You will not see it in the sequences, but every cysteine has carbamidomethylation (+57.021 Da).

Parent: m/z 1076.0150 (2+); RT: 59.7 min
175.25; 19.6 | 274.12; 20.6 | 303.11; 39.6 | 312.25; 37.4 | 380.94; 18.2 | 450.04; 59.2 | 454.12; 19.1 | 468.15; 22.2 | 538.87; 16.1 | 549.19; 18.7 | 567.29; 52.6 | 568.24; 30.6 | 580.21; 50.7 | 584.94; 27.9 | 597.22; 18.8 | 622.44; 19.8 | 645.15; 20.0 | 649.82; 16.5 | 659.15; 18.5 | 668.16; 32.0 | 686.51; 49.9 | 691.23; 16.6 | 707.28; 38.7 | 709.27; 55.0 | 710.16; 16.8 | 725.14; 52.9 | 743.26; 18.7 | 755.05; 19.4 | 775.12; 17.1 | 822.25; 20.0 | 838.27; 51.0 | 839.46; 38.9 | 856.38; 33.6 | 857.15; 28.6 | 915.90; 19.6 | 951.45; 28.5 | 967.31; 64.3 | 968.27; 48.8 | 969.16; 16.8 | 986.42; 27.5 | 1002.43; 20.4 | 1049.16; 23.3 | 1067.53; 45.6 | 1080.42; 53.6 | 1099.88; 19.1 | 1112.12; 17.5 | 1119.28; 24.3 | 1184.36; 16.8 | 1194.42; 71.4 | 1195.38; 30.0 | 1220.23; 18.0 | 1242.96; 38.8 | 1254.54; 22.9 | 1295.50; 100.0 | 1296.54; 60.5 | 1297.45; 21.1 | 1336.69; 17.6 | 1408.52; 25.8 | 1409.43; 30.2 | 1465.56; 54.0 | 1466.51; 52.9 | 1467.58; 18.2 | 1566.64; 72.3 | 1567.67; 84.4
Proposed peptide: [Gln->pyro-Glu]-QLSSSVTGLTNIEEENYQR
Est. probability: 99%
Modifications: cyclisation to pyroglutamate on the N-terminus
Molecular formula: C90H143N25O36
Error: +1.3 ppm
Intensity explained: 53%
Bond coverage: 12 of 18
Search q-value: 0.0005
Order taken from the database: Q1-S3, S4-V6, N16-Y17, Q18-R19
Peak labels: 303.11 (y2), 312.25 (b3), 468.15 (b5-H2O), 567.29 (b6-H2O), 580.21 (y4), 668.16 (b7-H2O), 691.23 (y5-H2O), 709.27 (y5), 710.16 (y5 M+1), 743.26 (b8), 838.27 (y6), 856.38 (b9), 967.31 (y7), 968.27 (y7 M+1), 1080.42 (y8), 1194.42 (y9), 1195.38 (y9 M+1), 1295.50 (y10), 1296.54 (y10 M+1), 1408.52 (y11), 1465.56 (y12), 1466.51 (y12 M+1), 1566.64 (y13), 1567.67 (y13 M+1)

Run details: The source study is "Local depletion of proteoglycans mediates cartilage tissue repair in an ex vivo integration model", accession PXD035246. Sample: Sus scrofa domesticus. Cleavage enzyme: trypsin. Acquisition: HCD on Orbitrap Fusion Lumos. Fragment tolerance: 0.5 m/z.